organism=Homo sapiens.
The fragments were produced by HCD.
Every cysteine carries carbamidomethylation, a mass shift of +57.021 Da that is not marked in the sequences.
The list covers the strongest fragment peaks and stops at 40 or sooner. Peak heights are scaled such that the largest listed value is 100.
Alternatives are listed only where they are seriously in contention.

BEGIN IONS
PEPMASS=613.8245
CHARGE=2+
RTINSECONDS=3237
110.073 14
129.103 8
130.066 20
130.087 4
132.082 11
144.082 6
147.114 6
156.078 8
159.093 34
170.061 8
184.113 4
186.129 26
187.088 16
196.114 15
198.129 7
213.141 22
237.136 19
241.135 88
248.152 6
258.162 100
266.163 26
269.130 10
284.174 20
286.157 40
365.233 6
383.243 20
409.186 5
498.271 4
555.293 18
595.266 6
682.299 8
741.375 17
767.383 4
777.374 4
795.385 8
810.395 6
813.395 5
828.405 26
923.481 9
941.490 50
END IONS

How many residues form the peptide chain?
The peptide has 10 residues.

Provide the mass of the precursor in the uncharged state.
The calculation (m/z − 1.00728) × 2 returns 1225.634 Da.

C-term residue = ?
It is lysine (K).

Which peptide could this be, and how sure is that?
  WVLSWGDVHK [99%]

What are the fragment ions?
110.073: Imm-H
129.103: y1-H2O
130.087: y1-NH3
147.114: y1
159.093: Imm-W
237.136: int. VH
258.162: a2
266.163: y2-H2O
284.174: y2
286.157: b2
365.233: y3-H2O
383.243: y3
409.186: int. GDVH
498.271: y4
555.293: y5
741.375: y6
810.395: y7-H2O
828.405: y7
923.481: y8-H2O
941.490: y8

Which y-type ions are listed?
y1, y2, y3, y4, y5, y6, y7 and y8.

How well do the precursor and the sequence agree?
Error +8.2 ppm vs. calculated m/z 613.8195.

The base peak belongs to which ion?
Peak m/z 258.162 -> a2: the first 2 residues (WV), charge 1+, minus CO.

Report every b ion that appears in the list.
b2.